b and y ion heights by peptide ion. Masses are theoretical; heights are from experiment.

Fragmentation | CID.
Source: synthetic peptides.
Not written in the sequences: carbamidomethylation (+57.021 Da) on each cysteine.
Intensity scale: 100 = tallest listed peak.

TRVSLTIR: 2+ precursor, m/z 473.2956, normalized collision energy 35
(175.119 56) [y1] (258.156 21) [b2] (279.174 2) [b5(2+)] (288.203 9) [y2] (295.187 2) [y5(2+)] (329.698 5) [b6(2+)] (357.224 4) [b3] (386.240 2) [b7(2+)]
(389.251 14) [y3] (422.772 21) [y7(2+)] (444.257 19) [b4] (502.335 12) [y4] (557.341 16) [b5] (589.367 58) [y5] (658.388 43) [b6] (688.435 100) [y6]
(771.472 55) [b7]

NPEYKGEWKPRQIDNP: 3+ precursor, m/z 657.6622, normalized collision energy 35
(212.103 2) [b2] (230.114 3) [y2] (341.146 3) [b3] (371.696 2) [y6(2+)] (458.225 1) [y4] (484.270 4) [y8(2+)] (502.727 3) [b8(2+)] (504.209 2) [b4]
(566.775 6) [b9(2+)] (577.309 28) [y9(2+)] (586.283 7) [y5] (615.301 9) [b10(2+)] (632.304 5) [b5] (641.831 5) [y10(2+)] (670.341 4) [y11(2+)] (693.352 1) [b11(2+)]
(734.389 6) [y12(2+)] (742.384 2) [y6] (757.381 3) [b12(2+)] (813.923 5) [b13(2+)] (815.920 12) [y13(2+)] (818.368 12) [b7] (839.437 17) [y7] (871.436 43) [b14(2+)]
(880.442 10) [y14(2+)] (928.968 100) [y15(2+)] (1004.447 5) [b8] (1132.542 1) [b9]

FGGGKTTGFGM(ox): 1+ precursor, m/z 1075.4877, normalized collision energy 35
(370.143 1) [y3] (427.165 1) [y4] (447.235 15) [b5] (528.212 3) [y5] (548.283 19) [b6] (629.260 9) [y6] (649.330 33) [b7] (706.352 24) [b8]
(757.355 5) [y7] (814.376 6) [y8] (853.420 100) [b9] (871.398 19) [y9] (910.442 51) [b10] (928.419 7) [y10]

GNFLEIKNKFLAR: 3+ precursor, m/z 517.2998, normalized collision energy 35
(172.072 8) [b2] (175.119 4) [y1] (246.156 4) [y2] (253.658 4) [y4(2+)] (317.705 3) [y5(2+)] (319.140 13) [b3] (359.240 16) [y3] (374.727 9) [y6(2+)]
(432.224 3) [b4] (438.774 12) [y7(2+)] (458.748 1) [b8(2+)] (495.316 37) [y8(2+)] (506.309 85) [y4] (559.838 57) [y9(2+)] (561.267 8) [b5] (596.330 9) [b10(2+)]
(616.380 66) [y10(2+)] (634.404 2) [y5] (652.872 1) [b11(2+)] (674.351 5) [b6] (688.390 1) [b12(2+)] (689.914 100) [y11(2+)] (748.446 5) [y6] (876.541 1) [y7]
(916.489 2) [b8] (1044.584 1) [b9]

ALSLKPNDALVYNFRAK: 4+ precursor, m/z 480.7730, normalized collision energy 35
(185.128 4) [b2] (449.251 2) [y7(2+)] (455.753 5) [b9(2+)] (505.793 2) [y8(2+)] (512.295 2) [b10(2+)] (550.310 1) [y14(3+)] (579.321 100) [y15(3+)] (617.016 2) [y16(3+)]
(704.373 2) [y12(2+)]

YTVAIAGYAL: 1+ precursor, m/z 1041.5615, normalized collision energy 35
(435.224 2) [b4] (494.261 3) [y5] (548.308 3) [b5] (607.345 4) [y6] (619.345 6) [b6] (676.366 5) [b7] (678.382 3) [y7] (777.451 3) [y8]
(839.430 50) [b8] (910.467 100) [b9]

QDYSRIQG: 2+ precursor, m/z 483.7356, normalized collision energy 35
(204.098 32) [y2] (244.093 23) [b2] (317.182 26) [y3] (362.193 27) [y6(2+)] (382.190 26) [b6(2+)] (407.156 14) [b3] (419.706 5) [y7(2+)] (446.220 100) [b7(2+)]
(473.283 17) [y4] (494.188 2) [b4] (560.315 44) [y5] (650.289 5) [b5] (723.378 53) [y6] (763.373 38) [b6] (838.405 6) [y7]

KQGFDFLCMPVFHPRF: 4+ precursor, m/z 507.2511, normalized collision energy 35
(344.181 3) [y8(3+)] (362.177 4) [b6(2+)] (397.525 36) [y9(3+)] (401.722 1) [y6(2+)] (419.240 22) [y3] (435.219 23) [y10(3+)] (450.248 24) [y7(2+)] (484.242 5) [y11(3+)]
(498.734 5) [b8(2+)] (515.768 18) [y8(2+)] (556.299 1) [y4] (564.254 5) [b9(2+)] (576.278 4) [b5] (595.784 100) [y9(2+)] (612.781 1) [b10(2+)] (652.326 19) [y10(2+)]
(723.346 23) [b6] (725.860 3) [y11(2+)] (836.430 7) [b7]

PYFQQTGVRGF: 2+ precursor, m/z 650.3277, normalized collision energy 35
(261.123 41) [b2] (379.209 41) [y3] (408.192 22) [b3] (478.277 11) [y4] (520.270 8) [y9(2+)] (535.299 52) [y5] (536.250 32) [b4] (539.277 64) [b9(2+)]
(567.788 45) [b10(2+)] (601.801 7) [y10(2+)] (636.346 61) [y6] (664.309 15) [b5] (764.405 56) [y7] (765.357 19) [b6] (822.378 3) [b7] (892.464 58) [y8]
(921.446 14) [b8] (1039.532 100) [y9] (1134.569 1) [b10] (1202.595 12) [y10]

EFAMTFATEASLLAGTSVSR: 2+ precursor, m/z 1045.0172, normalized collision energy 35
(348.155 2) [b3] (361.219 11) [y3] (448.251 24) [y4] (479.196 4) [b4] (495.783 2) [y10(2+)] (531.301 3) [y11(2+)] (549.299 12) [y5] (580.244 5) [b5]
(595.822 3) [y12(2+)] (606.321 100) [y6] (646.346 3) [y13(2+)] (677.358 90) [y7] (681.865 4) [y14(2+)] (727.312 11) [b6] (755.399 7) [y15(2+)] (790.442 66) [y8]
(798.349 11) [b7] (871.443 15) [y17(2+)] (899.397 30) [b8] (903.526 20) [y9] (906.962 7) [y18(2+)] (980.496 22) [y19(2+)] (990.558 49) [y10] (1028.439 45) [b9]
(1061.595 41) [y11] (1099.476 19) [b10] (1186.509 16) [b11] (1190.638 27) [y12] (1291.685 31) [y13] (1299.593 16) [b12] (1362.722 24) [y14] (1412.677 24) [b13]
(1483.714 27) [b14] (1509.791 17) [y15] (1540.735 9) [b15] (1610.838 11) [y16] (1641.783 10) [b16] (1728.815 3) [b17] (1741.879 2) [y17] (1827.883 6) [b18]
(1914.915 11) [b19]